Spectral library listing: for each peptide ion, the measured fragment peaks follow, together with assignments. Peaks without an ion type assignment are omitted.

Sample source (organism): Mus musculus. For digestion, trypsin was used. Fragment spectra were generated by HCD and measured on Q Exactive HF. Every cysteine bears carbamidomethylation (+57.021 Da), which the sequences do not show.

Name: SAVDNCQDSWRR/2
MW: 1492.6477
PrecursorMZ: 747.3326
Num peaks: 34
112.087 8 R-NH3 immonium
131.082 29 a2
157.109 5 y1-H2O
158.093 10 y1-NH3
159.077 33 b2
175.119 100 y1
215.103 6 VD internal
258.145 13 b3
275.081 6 NC internal
289.096 6 CQ internal
314.194 10 y2-NH3
329.146 7 VDN internal
373.173 8 b4
390.108 5 DNC internal
404.124 8 CQD internal
430.221 10 SWR internal
487.215 7 b5
499.289 5 y3-H2O
500.274 9 y3-NH3
517.299 13 y3
518.167 7 DNCQ internal
552.736 10 y8-NH3^2
561.250 74 y8^2
587.305 26 y4-NH3
604.333 46 y4
618.762 5 y9^2
702.333 20 y5-NH3
738.327 8 parent-H2O^2
738.822 10 parent-NH3^2
830.389 15 y6-NH3
990.422 16 y7-NH3
1104.467 11 y8-NH3
1219.492 31 y9-NH3
1319.545 7 b11
Match confidence: 99%

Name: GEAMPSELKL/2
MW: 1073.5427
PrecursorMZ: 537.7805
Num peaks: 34
132.102 2 y1
157.097 4 PS-CO internal
159.077 45 a2
167.082 9 PS-H2O internal
175.090 6 AM-CO internal
185.092 13 PS internal
187.072 100 b2
201.087 2 EA internal
203.085 2 AM internal
215.139 2 EL-CO internal
217.082 4 SE internal
230.114 2 a3
240.098 4 b3-H2O
243.134 3 EL internal
243.171 4 y2-NH3
258.109 71 b3
260.197 24 y2
296.124 36 PSE-H2O internal
312.155 2 SEL-H2O internal
314.135 50 PSE internal
330.166 7 SEL internal
343.708 5 y6^2
373.281 9 y3
427.219 36 PSEL internal
445.176 3 MPSE internal
484.313 3 y4-H2O
502.325 3 y4
555.315 14 PSELK internal
571.346 2 y5-H2O
589.356 7 y5
668.398 3 y6-H2O
686.409 36 y6
817.450 4 y7
888.489 4 y8
Match confidence: 99%